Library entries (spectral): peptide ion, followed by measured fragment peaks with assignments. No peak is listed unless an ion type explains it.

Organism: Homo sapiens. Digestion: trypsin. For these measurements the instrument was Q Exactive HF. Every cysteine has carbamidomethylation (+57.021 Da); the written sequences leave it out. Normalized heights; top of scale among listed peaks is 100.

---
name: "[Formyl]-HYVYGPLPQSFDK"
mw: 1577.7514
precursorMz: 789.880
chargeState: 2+
peaks:
- [110.072, 21, "imm(H)"]
- [129.102, 20, "y1-H2O"]
- [136.076, 20, "imm(Y)"]
- [147.114, 12, "y1"]
- [166.061, 51, "b1"]
- [301.129, 18, "a2"]
- [329.123, 100, "b2"]
- [428.191, 17, "b3"]
- [721.346, 54, "y6"]
- [931.494, 15, "y8"]
- [1151.559, 21, "y10"]
Match probability: 0.85